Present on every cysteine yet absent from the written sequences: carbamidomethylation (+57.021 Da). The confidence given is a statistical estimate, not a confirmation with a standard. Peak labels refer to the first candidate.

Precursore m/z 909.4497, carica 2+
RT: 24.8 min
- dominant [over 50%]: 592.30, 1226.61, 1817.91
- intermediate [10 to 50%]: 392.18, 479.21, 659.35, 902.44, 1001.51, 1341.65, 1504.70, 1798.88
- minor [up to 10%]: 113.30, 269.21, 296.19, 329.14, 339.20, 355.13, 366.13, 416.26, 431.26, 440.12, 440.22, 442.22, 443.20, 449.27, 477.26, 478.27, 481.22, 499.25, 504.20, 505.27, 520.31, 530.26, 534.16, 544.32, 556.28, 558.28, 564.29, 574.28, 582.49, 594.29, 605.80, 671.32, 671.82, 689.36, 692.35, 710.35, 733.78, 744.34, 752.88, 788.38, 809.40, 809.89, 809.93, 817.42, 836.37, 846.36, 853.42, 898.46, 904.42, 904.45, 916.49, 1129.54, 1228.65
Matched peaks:
mz,ion
416.26,y3 +IQR
544.32,y4 +Q
659.35,y5 +D
788.38,y6 +E
902.44,y7 +N
1001.51,y8 +V
1129.54,y9 +Q
1226.61,y10 +P
1341.65,y11 +D
671.32,y11(2+)
1504.70,y12 +Y
809.40,y13(2+) +I
477.26,b4
592.30,b5 +D
689.36,b6 +P
817.42,b7 +Q
916.49,b8 +V
556.28,y9-H2O(2+)
744.34,y12-NH3(2+)
296.19,b3-H2O
574.28,b5-H2O
898.46,b8-H2O
449.27,a4
1817.91,prec
440.22,internal-DPQV
479.21,internal-SIYD
504.20,internal-YDPQ
Proposed peptide: LSIYDPQVNEDQIQR, 99%
Modifications: none
Molecular formula: C78H124N22O28
Calculated monoisotopic mass: 1816.8955 Da
Precursor mass error: -5.9 ppm
Matched intensity: 73%
Bonds covered: 11 of 14
Neutral mass: 1816.885 Da

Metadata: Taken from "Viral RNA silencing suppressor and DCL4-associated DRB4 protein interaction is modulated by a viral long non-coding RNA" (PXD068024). Source species: Nicotiana benthamiana. The sample: material: leaf; treatment: TurboID-EYFP-p14 (bait); extract: streptavidin enrichment of biotinylated proteins; dose: 200 µM biotin; time: 40 h post-infiltration plus 6 h biotin; method: timsTOF Pro 2, DDA. Enzyme used for proteolysis: trypsin.